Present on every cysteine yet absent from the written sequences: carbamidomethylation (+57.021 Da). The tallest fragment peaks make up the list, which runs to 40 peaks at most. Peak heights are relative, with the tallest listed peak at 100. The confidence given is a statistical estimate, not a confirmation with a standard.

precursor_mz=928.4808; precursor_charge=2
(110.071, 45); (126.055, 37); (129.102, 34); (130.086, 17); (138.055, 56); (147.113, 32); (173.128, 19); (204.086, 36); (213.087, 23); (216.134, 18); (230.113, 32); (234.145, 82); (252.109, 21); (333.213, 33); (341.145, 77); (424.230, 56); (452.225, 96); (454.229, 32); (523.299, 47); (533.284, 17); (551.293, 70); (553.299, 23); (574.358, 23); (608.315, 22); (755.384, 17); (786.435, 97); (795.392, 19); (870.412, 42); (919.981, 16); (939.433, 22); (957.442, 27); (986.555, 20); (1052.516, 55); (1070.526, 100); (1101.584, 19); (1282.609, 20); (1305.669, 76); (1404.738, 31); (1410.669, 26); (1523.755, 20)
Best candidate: SLGGHVGFDSLPDQLVSK
ID confidence: confident, 99%
Modified residues: none
Elemental formula: C82H130N22O27
Matched intensity: 87%
Organism: Bos taurus
Precursor neutral mass: 1854.947 Da
Fragment ions: imm(H) at 110.07, y1-H2O at 129.10, y1-NH3 at 130.09, y1 at 147.11, a2 at 173.13, int. PD at 213.09, y2-H2O at 216.13, y2 at 234.15, int. GGH at 252.11, y3 at 333.21, int. PDQ at 341.15, a5 at 424.23, b5 at 452.23, int. LPDQ at 454.23, a6 at 523.30, b6-H2O at 533.28, b6 at 551.29, int. PDQLV at 553.30, y5 at 574.36, b7 at 608.32, b8 at 755.38, y7 at 786.44, b9 at 870.41, b10-H2O at 939.43, b10 at 957.44, y9 at 986.56, b11-H2O at 1052.52, b11 at 1070.53, y10 at 1101.58, b13 at 1282.61, y12 at 1305.67, y13 at 1404.74, b14 at 1410.67, b15 at 1523.76

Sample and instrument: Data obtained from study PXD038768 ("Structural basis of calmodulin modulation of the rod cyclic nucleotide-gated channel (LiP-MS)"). The sample was prepared from Bos taurus. The sample: material: rod outer segment membranes. Digestion protease: trypsin. Fragment spectra were generated by HCD and measured on Orbitrap Exploris 480.